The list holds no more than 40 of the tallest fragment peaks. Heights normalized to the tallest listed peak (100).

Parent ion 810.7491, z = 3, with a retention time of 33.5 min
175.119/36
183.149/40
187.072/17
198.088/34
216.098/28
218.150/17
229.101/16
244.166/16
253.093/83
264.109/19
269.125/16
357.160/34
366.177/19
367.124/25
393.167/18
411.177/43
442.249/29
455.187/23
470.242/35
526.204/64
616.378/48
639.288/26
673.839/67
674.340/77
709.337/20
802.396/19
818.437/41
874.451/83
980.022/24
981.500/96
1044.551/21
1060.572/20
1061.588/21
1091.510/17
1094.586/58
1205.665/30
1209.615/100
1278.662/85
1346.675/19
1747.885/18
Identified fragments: 198.088 -> b3-H2O, 216.098 -> b3, 218.150 -> y2, 269.125 -> b4-H2O, 357.160 -> int(PMAG), 455.187 -> b6-H2O, 470.242 -> int(PMAGI), 818.437 -> y7-H2O, 874.451 -> y16++, 1044.551 -> y9, 1278.662 -> y11, 1747.885 -> y16
Proposed peptides:
* GASAGEPIPMAGIPHHAVENYLAK [60%]
* something else [40%]

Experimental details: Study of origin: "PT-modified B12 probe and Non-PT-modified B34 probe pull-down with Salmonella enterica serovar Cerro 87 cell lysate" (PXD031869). The sample originates from Salmonella enterica subsp. enterica serovar Cerro. Sample conditions: strain: Cerro 87; material: cell lysate pull-down; medium: LB; treatment: PT-modified DNA probe B12 pull-down. Proteins were subjected to digestion with trypsin. The instrument used was Q Exactive.